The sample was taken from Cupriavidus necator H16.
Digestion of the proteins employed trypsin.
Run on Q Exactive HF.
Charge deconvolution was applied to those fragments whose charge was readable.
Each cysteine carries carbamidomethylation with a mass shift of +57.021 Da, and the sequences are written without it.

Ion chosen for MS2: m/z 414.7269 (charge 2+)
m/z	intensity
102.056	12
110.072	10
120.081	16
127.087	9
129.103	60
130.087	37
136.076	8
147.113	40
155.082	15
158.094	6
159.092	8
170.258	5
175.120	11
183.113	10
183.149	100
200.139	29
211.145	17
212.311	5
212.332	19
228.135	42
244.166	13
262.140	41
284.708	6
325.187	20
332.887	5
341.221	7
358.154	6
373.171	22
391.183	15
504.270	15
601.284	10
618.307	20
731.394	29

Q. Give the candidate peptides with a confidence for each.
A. PLNIEDK - 99%

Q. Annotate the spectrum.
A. 183.149 (a2), 129.103 (y1-H2O), 228.135 (internal LN), 262.140 (y2), 147.113 (y1), 130.087 (y1-NH3), 731.394 (y6), 200.139 (internal LN-CO), 373.171 (y3-H2O), 325.187 (b3), 618.307 (y5), 211.145 (b2), 504.270 (y4), 391.183 (y3), 102.056 (E immonium), 601.284 (y5-NH3), 341.221 (internal LNI)

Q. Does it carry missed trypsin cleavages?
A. The peptide contains none.

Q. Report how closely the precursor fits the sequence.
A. Expected m/z 414.7267; deviation +0.4 ppm.

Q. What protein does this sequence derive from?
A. Large ribosomal subunit protein uL10 (rplJ, Q0K604), residues 2 to 8.